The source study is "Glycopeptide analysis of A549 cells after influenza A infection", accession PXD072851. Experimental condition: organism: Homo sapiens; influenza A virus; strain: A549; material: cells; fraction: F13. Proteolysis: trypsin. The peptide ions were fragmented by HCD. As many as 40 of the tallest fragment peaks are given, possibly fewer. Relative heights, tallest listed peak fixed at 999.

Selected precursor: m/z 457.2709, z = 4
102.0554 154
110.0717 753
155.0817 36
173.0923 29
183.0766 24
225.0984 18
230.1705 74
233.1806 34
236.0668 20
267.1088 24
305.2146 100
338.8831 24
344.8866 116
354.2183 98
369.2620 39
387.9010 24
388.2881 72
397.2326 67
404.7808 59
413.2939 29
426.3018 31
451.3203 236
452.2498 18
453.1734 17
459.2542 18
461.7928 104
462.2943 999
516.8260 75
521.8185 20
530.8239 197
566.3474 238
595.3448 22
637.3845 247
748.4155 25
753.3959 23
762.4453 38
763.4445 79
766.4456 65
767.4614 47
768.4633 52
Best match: [TMTpro]-K[TMTpro]ADHEADK[TMTpro]
Match confidence: very high, 99%
Formula: C61[13C]21H135N15[15N]6O24
Monoisotopic mass: 1825.0515 Da
Error: +1.6 ppm
Intensity explained: 77%
Bonds covered: 7 of 7
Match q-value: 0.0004
Protein's organism: Homo sapiens
Observed mass: 1825.054 Da
Assigned peaks:
102.0554 154 Imm-E
110.0717 753 Imm-H
155.0817 36 none
173.0923 29 none
183.0766 24 none
225.0984 18 none
230.1705 74 none
233.1806 34 none
236.0668 20 none
267.1088 24 internal HE
305.2146 100 tag ion
338.8831 24 none
344.8866 116 none
354.2183 98 b4+++
369.2620 39 b1++
387.9010 24 none
388.2881 72 none
397.2326 67 b5+++
404.7808 59 b2++
413.2939 29 none
426.3018 31 none
451.3203 236 y1
452.2498 18 y5++
453.1734 17 internal ADHE
459.2542 18 b7+++
461.7928 104 none
462.2943 999 b3++
516.8260 75 none
521.8185 20 b4-H2O++
530.8239 197 b4++
566.3474 238 y2
595.3448 22 b5++
637.3845 247 y3
748.4155 25 y4-H2O
753.3959 23 none
762.4453 38 none
763.4445 79 none
766.4456 65 none
767.4614 47 none
768.4633 52 none